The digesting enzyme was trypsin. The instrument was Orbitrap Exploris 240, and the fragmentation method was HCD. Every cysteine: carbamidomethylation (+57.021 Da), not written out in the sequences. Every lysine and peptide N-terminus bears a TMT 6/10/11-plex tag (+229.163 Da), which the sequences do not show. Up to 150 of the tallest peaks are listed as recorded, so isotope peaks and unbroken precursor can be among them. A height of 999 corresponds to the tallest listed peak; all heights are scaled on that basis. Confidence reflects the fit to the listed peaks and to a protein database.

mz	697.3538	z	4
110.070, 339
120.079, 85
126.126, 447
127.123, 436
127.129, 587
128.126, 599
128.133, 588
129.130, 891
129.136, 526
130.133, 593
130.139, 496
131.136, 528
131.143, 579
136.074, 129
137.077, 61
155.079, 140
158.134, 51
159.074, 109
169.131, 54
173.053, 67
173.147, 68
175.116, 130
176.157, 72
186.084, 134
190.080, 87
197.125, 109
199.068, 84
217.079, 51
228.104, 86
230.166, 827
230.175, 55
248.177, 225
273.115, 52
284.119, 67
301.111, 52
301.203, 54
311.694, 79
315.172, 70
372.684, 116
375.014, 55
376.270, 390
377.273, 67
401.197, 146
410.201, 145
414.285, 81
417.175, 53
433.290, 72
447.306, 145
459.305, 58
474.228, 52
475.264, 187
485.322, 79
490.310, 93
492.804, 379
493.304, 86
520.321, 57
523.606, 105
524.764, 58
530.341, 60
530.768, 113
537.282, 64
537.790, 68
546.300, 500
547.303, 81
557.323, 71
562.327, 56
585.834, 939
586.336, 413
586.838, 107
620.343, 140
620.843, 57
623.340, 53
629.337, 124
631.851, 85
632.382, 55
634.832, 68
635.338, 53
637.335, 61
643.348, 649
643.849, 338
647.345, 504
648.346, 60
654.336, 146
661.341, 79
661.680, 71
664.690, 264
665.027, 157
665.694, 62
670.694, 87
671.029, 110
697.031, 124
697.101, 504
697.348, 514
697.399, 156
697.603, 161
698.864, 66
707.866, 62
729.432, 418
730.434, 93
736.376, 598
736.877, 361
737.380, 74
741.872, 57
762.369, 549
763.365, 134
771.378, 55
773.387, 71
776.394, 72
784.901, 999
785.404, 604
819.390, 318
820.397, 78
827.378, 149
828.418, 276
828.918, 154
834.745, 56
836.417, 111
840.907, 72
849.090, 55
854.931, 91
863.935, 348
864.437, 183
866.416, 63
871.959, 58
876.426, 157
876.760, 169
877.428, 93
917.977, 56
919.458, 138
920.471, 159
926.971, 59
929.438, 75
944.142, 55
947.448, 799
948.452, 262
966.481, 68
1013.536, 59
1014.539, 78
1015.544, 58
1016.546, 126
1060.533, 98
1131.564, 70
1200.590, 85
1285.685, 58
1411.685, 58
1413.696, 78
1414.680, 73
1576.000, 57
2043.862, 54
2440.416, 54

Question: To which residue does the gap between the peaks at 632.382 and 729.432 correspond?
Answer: Gap: 97.050 | Match: proline (P) | Residue mass: 97.053

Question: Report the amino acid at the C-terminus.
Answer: It is lysine (K).

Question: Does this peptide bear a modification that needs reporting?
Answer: Yes, the peptide is modified: deamidation on N15.

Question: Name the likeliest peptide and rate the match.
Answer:
#1 ASSATDGQLASPGEN[Deamidated]GEVRPGQAK	very high, 99%

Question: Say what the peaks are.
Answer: 126.126 is tag reporter | 127.123 is tag reporter | 127.129 is tag reporter | 128.126 is tag reporter | 128.133 is tag reporter | 129.130 is tag reporter | 129.136 is tag reporter | 130.133 is tag reporter | 130.139 is tag reporter | 131.136 is tag reporter | 131.143 is tag reporter | 155.079 is int. PG | 159.074 is int. SA | 173.053 is int. DG | 186.084 is int. GQ | 199.068 is int. TD-H2O | 217.079 is int. TD | 230.166 is tag ion | 284.119 is int. PGE | 301.111 is int. DGQ | 301.203 is b1 | 376.270 is y1 | 377.273 is y1 13C | 447.306 is y2 | 475.264 is b3 | 492.804 is y7 2+ | 493.304 is y7 2+ 13C | 523.606 is y13 3+ | 546.300 is b4 | 547.303 is b4 13C | 557.323 is y8 2+ | 585.834 is y9 2+ | 586.336 is y9 2+ 13C | 586.838 is y9 2+ 13C2 | 629.337 is b5-H2O | 632.382 is y4 | 634.832 is y10-NH3 2+ | 635.338 is y10-NH3 2+ 13C | 643.348 is y10 2+ | 643.849 is y10 2+ 13C | 647.345 is b5 | 648.346 is b5 13C | 697.348 is p 4+ | 697.603 is p 4+ 13C | 707.866 is y11 2+ | 729.432 is y5 | 730.434 is y5 13C | 736.376 is y12 2+ | 736.877 is y12 2+ 13C | 737.380 is y12 2+ 13C2 | 762.369 is b6 | 771.378 is y21 3+ | 776.394 is y13-NH3 2+ | 784.901 is y13 2+ | 785.404 is y13 2+ 13C | 819.390 is b7 | 820.397 is b7 13C | 828.418 is y14 2+ | 828.918 is y14 2+ 13C | 854.931 is y15-H2O 2+ | 863.935 is y15 2+ | 864.437 is y15 2+ 13C | 919.458 is a8 | 920.471 is y16 2+ | 929.438 is b8-H2O | 947.448 is b8 | 948.452 is b8 13C | 1060.533 is b9 | 1131.564 is b10 | 1200.590 is b11-H2O | 1285.685 is y10

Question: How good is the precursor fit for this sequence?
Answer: Against the calculated m/z of 697.3635, the error is -13.9 ppm.

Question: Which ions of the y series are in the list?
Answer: y1, y2, y4, y5, y7, y8, y9, y10, y11, y12, y13, y14, y15, y16 and y21.

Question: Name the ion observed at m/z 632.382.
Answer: The identity of the m/z 632.382 peak is y4: the last 4 residues (GQAK), charge 1+.

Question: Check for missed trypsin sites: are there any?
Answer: It has none.